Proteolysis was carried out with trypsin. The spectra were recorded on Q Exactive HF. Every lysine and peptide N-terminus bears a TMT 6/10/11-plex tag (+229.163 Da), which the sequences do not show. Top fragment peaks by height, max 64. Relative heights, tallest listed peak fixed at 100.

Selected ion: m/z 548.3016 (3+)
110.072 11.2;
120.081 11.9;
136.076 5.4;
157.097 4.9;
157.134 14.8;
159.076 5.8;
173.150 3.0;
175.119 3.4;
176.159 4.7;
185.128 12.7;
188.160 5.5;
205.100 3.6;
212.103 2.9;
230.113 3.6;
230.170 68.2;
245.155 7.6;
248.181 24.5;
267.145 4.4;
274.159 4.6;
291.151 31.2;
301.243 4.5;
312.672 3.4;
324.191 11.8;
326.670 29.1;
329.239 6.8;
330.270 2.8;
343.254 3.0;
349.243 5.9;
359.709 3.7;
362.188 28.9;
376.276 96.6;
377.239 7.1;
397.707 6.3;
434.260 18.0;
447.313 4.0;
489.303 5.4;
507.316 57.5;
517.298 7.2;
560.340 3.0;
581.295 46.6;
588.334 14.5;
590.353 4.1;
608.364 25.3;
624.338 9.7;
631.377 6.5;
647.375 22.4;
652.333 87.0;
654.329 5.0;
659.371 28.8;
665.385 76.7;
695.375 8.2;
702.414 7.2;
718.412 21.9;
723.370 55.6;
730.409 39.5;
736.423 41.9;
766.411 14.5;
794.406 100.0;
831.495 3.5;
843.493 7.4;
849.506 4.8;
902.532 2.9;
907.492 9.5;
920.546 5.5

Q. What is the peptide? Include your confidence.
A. FGM[Oxidation]AAALAGTMK - confident, 99%

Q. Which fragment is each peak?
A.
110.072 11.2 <unassigned>;
120.081 11.9 <immonium F>;
136.076 5.4 <unassigned>;
157.097 4.9 <unassigned>;
157.134 14.8 <internal AL-CO>;
159.076 5.8 <internal GT>;
173.150 3.0 <unassigned>;
175.119 3.4 <unassigned>;
176.159 4.7 <unassigned>;
185.128 12.7 <internal AL>;
188.160 5.5 <unassigned>;
205.100 3.6 <unassigned>;
212.103 2.9 <internal AGT-H2O>;
230.113 3.6 <internal AGT>;
230.170 68.2 <whole tag>;
245.155 7.6 <unassigned>;
248.181 24.5 <unassigned>;
267.145 4.4 <unassigned>;
274.159 4.6 <unassigned>;
291.151 31.2 <unassigned>;
301.243 4.5 <unassigned>;
312.672 3.4 <unassigned>;
324.191 11.8 <y4-H2O(2+)>;
326.670 29.1 <unassigned>;
329.239 6.8 <unassigned>;
330.270 2.8 <unassigned>;
343.254 3.0 <unassigned>;
349.243 5.9 <a1>;
359.709 3.7 <y5-H2O(2+)>;
362.188 28.9 <unassigned>;
376.276 96.6 <y1>;
377.239 7.1 <b1>;
397.707 6.3 <unassigned>;
434.260 18.0 <b2>;
447.313 4.0 <unassigned>;
489.303 5.4 <y2-H2O>;
507.316 57.5 <y2>;
517.298 7.2 <b3-CH4SO>;
560.340 3.0 <unassigned>;
581.295 46.6 <b3>;
588.334 14.5 <b4-CH4SO>;
590.353 4.1 <y3-H2O>;
608.364 25.3 <y3>;
624.338 9.7 <a4>;
631.377 6.5 <unassigned>;
647.375 22.4 <y4-H2O>;
652.333 87.0 <b4>;
654.329 5.0 <unassigned>;
659.371 28.8 <b5-CH4SO>;
665.385 76.7 <y4>;
695.375 8.2 <a5>;
702.414 7.2 <unassigned>;
718.412 21.9 <y5-H2O>;
723.370 55.6 <b5>;
730.409 39.5 <b6-CH4SO>;
736.423 41.9 <y5>;
766.411 14.5 <a6>;
794.406 100.0 <b6>;
831.495 3.5 <y6-H2O>;
843.493 7.4 <b7-CH4SO>;
849.506 4.8 <y6>;
902.532 2.9 <y7-H2O>;
907.492 9.5 <b7>;
920.546 5.5 <y7>

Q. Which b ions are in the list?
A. b1, b2, b3, b4, b5, b6 and b7.

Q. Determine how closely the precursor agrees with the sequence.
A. Calc. m/z 548.3069, error -9.6 ppm.

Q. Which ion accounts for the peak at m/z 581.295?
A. Assignment for m/z 581.295: b3, i.e. the first 3 residues (FGM), charge 1+.